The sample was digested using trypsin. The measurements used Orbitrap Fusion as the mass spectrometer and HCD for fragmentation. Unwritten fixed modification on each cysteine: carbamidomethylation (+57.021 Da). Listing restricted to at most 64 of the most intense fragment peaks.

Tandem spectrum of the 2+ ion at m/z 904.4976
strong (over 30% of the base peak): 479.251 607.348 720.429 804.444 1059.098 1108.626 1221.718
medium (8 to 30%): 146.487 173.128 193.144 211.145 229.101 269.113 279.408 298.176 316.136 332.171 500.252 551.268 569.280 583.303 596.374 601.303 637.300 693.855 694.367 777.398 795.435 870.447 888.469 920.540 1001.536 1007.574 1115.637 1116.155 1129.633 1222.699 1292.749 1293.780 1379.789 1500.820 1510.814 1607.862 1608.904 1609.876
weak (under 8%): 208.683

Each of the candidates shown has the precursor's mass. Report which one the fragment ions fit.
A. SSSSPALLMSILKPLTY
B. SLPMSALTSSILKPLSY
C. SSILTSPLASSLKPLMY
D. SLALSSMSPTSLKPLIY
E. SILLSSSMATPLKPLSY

(B)
Matching b and y ions: 0 for A, 14 for B, 0 for C, 2 for D and 6 for E.

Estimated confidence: confident
Peak annotations:
269.113	y2
479.251	y4
607.348	y5
720.429	y6
920.540	y8
1007.574	y9
1108.626	y10
1221.718	y11
1292.749	y12
1379.789	y13
1510.814	y14
1607.862	y15
804.444	y15++
298.176	b3
795.435	y15-H2O++
569.280	b6-H2O
870.447	b9-H2O
1608.904	b16-H2O
1609.876	b16-NH3
173.128	a2
211.145	int LP
229.101	int PM
316.136	int PMS
500.252	int PMSAL
601.303	int PMSALT